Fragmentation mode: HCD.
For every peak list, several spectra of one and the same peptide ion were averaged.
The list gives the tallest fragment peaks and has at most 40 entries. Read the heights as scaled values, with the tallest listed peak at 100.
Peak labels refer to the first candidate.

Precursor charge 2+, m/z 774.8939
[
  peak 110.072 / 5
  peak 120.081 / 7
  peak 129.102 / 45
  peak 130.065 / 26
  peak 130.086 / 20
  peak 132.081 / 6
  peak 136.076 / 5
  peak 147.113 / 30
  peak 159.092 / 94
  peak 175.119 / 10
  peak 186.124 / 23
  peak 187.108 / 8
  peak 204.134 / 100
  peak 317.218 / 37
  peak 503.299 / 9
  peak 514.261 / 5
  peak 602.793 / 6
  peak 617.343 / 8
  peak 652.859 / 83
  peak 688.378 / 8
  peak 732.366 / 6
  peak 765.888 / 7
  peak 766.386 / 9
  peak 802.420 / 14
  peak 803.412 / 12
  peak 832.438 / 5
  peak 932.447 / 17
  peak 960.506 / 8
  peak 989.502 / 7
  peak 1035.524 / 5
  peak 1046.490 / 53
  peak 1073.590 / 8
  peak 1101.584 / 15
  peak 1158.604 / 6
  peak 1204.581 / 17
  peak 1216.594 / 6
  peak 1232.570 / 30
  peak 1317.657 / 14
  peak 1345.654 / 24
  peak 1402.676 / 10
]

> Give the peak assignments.
147.113 y1+ +K; 204.134 y2+ +G; 317.218 y3+ +L; 503.299 y4+ +W; 617.343 y5+ +N; 1035.524 y9+; 652.859 y11++ +IR; 514.261 b4+; 732.366 b6+ +AF; 803.412 b7+ +A; 932.447 b8+ +E; 1046.490 b9+ +N; 1232.570 b10+ +W; 1345.654 b11+ +L; 1402.676 b12+ +G; 129.102 y1-H2O+; 130.086 y1-NH3+; 186.124 y2-H2O+; 187.108 y2-NH3+; 1204.581 a10+; 1317.657 a11+; 765.888 parent-H2O++; 766.386 parent-NH3++; 120.081 imm. F; 159.092 imm. W

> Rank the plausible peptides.
EDIRAFAENWLGK
Confidence: almost certain, 99%

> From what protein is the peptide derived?
Succinate--CoA ligase [ADP-forming] subunit beta (sucC, P0A836), residues 67 to 79.

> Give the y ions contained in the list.
y1, y2, y3, y4, y5, y9 and y11.